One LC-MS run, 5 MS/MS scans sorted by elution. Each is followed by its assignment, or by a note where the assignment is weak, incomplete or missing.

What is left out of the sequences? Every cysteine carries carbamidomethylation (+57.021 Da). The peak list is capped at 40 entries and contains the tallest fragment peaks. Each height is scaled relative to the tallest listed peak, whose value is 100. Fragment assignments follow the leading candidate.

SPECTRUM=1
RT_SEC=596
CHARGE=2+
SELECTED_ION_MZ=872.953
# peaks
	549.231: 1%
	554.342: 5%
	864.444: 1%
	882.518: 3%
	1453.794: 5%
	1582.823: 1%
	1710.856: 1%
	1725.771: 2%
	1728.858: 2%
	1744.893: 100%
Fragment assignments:
precursor: 1744.893
y13: 1453.794
y5: 554.342
y8: 882.518
precursor-NH3(2+): 864.444
b4: 549.231
Interpretation: YQQETNVSQLPGRPK
Match probability: 90%
Mods: none
Matched intensity: 95%
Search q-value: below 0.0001

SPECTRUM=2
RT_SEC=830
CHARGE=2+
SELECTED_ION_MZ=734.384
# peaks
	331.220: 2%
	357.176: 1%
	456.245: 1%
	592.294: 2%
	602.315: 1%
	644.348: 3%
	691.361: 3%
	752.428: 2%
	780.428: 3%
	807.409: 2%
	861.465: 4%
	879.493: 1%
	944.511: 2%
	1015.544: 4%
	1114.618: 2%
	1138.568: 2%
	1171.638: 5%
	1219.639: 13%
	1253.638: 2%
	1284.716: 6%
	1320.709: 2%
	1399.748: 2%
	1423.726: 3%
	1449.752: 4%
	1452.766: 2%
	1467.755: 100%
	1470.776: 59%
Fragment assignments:
precursor: 1467.755
y10: 1219.639
y5: 644.348
y6: 807.409
y2: 331.220
Interpretation: FTPTTIYPTDRR
Match probability: 90%
Mods: none
Matched intensity: 51%
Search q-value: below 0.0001

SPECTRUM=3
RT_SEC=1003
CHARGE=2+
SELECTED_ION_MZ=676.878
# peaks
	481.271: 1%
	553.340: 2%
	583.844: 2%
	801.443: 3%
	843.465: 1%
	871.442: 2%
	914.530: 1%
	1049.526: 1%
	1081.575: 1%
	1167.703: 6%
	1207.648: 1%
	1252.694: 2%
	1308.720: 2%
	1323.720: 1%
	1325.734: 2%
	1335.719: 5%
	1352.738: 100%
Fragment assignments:
precursor: 1352.738
b8: 871.442
y5: 553.340
y10(2+): 583.844
b10: 1081.575
Interpretation: ADRWTAVAPLPR
Match probability: 90%
Mods: none
Matched intensity: 80%
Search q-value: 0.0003

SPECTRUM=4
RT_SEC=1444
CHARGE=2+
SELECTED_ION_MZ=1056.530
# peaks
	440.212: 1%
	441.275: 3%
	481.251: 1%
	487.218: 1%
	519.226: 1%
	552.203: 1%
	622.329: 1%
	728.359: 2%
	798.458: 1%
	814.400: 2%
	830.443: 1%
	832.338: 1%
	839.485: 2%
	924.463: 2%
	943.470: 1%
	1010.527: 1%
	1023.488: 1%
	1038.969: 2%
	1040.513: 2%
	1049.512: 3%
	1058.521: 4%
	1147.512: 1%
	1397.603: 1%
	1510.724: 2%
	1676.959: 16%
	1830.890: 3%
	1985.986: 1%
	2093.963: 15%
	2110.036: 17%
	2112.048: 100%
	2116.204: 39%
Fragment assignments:
precursor: 2112.048
y7: 814.400
b9-H2O: 924.463
b7: 728.359
y4-H2O: 481.251
Interpretation: AGIEDIETLENLSLDQHSK
Match probability: 60%

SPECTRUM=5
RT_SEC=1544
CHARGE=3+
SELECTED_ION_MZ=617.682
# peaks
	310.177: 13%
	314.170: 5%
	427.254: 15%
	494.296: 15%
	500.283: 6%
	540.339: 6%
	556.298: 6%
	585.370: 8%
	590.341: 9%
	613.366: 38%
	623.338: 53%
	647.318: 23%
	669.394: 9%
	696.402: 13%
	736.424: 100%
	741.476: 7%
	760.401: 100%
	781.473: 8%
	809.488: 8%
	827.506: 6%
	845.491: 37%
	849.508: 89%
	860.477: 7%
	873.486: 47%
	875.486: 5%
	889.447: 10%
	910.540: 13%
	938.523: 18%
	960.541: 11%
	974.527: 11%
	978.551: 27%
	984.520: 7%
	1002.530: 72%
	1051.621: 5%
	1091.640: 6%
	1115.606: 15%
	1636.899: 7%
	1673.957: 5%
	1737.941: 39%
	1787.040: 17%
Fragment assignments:
b6: 760.401
y6: 736.424
y7: 849.508
b8: 1002.530
y5: 623.338
b7: 873.486
y14: 1737.941
b5: 613.366
a7: 845.491
y8: 978.551
y4: 494.296
int. IIEA: 427.254
b9: 1115.606
y2: 310.177
b6-CH4SO: 696.402
a8: 974.527
y8-H2O: 960.541
b7-CH4SO: 809.488
a5: 585.370
y14-H2O(2+): 860.477
b8-H2O: 984.520
y13: 1636.899
int. TRLE: 500.283
y9: 1091.640
int. IEA: 314.170
b9-CH4SO: 1051.621
y14-CH4SO: 1673.957
Interpretation: ITRLEM[+15.9949]LEIIEAIYK
Match probability: 99%
Mods: oxidation on M6
Matched intensity: 85%
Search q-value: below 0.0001

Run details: The sample derives from Mus musculus. Brain tissue sonicated in urea/SDS lysis buffer, lipid and nucleic acid removal, pre-clearing, enrichment of azide-labelled proteins on DBCO agarose beads, digestion, desalting; nanoElute C18 25 cm, 32 min gradient, timsTOF Pro DDA-PASEF. Experimental condition: extract: BONCAT-labelled protein enrichment (DBCO beads). The proteins underwent trypsin digestion. The measurements were made on timsTOF Pro.